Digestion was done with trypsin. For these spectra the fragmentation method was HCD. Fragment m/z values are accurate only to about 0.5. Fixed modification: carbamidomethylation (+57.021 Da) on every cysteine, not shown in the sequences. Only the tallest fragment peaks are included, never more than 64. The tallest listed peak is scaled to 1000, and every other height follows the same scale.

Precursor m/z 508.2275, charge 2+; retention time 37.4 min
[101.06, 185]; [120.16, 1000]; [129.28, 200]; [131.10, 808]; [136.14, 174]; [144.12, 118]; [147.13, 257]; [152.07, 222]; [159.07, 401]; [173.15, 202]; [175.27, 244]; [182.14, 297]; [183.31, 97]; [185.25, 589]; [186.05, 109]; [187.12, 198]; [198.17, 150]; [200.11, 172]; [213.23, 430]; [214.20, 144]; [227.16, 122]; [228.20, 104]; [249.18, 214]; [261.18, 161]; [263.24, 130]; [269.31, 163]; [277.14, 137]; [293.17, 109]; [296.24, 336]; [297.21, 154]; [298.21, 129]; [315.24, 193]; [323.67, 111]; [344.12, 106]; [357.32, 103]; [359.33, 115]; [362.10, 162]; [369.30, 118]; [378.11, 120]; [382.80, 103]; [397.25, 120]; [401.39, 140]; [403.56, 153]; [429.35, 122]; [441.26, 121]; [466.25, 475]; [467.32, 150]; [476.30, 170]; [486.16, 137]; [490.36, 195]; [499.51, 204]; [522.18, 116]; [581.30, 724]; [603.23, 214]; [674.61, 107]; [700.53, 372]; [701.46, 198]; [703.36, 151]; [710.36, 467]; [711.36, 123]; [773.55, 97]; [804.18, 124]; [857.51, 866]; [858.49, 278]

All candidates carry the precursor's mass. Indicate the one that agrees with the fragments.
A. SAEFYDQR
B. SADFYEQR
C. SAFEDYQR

Choice C, SAFEDYQR.

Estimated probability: 99%
Annotation:
imm. F 120.16
y6 857.51
a2 131.10
y4 581.30
y3 466.25
y5 710.36
b2 159.07
y6 M+1 858.49
y1 175.27
precursor-H2O 2+ 499.51
imm. Y 136.14
y3 M+1 467.32
y5 M+1 711.36
y6 2+ 429.35